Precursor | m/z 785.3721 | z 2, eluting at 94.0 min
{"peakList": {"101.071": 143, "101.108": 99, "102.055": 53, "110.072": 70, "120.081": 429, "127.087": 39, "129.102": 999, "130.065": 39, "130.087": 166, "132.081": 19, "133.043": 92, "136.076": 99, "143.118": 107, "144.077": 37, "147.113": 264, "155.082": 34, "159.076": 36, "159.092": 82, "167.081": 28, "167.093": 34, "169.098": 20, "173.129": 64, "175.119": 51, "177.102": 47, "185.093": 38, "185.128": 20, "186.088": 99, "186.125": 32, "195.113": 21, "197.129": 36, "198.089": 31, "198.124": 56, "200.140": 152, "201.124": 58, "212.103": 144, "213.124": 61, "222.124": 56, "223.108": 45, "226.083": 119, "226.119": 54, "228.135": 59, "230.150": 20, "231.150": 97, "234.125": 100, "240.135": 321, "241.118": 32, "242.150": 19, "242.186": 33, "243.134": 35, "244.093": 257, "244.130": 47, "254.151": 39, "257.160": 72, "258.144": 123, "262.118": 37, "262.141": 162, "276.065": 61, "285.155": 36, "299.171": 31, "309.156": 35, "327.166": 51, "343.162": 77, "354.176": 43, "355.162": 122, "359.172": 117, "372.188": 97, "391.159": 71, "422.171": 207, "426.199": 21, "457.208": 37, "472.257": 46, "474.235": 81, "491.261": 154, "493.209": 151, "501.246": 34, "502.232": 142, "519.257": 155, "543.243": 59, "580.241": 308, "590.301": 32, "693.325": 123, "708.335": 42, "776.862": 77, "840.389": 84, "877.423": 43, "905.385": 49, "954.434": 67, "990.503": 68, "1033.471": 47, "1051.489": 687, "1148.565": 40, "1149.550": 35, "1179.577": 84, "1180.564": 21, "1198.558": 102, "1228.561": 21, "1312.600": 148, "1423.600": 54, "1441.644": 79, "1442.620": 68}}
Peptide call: KENFPNFLSAC[Carbamidomethyl]DK (confident, 99%)
Mods: carbamidomethylation on C11
Monoisotopic mass: 1568.7293 Da
Precursor error: +0.2 ppm
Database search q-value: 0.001
Observed mass: 1568.730 Da
Assignments: 101.108 is a1+; 102.055 is imm(E); 120.081 is imm(F); 129.102 is y1-H2O+; 130.087 is y1-NH3+; 133.043 is imm(C(cam)); 147.113 is y1+; 159.076 is internal SA; 173.129 is internal LS-CO; 201.124 is internal LS; 212.103 is internal PN; 226.083 is internal EN-H2O; 230.150 is a2+; 234.125 is internal NF-CO; 240.135 is b2-H2O+; 241.118 is b2-NH3+; 244.093 is internal EN; 244.130 is y2-H2O+; 258.144 is b2+; 262.118 is internal NF; 262.141 is y2+; 276.065 is internal C[Carbamidomethyl]D; 354.176 is b3-H2O+; 355.162 is b3-NH3+; 359.172 is internal NFP; 372.188 is b3+; 391.159 is internal ENF; 422.171 is y3+; 472.257 is internal PNFL; 491.261 is a4+; 493.209 is y4+; 501.246 is b4-H2O+; 502.232 is b4-NH3+; 519.257 is b4+; 580.241 is y5+; 693.325 is y6+; 776.862 is precursor-NH3++; 840.389 is y7+; 877.423 is b7+; 954.434 is y8+; 990.503 is b8+; 1033.471 is y9-H2O+; 1051.489 is y9+; 1148.565 is b10+; 1198.558 is y10+; 1312.600 is y11+; 1441.644 is y12+

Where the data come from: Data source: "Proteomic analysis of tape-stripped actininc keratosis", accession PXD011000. The sample analysed here came from Homo sapiens. Experimental condition: material: skin stratum corneum (tape strip); clinical group: actinic keratosis lesion. The protease here was trypsin. MS2 spectra: HCD, acquired on Q Exactive.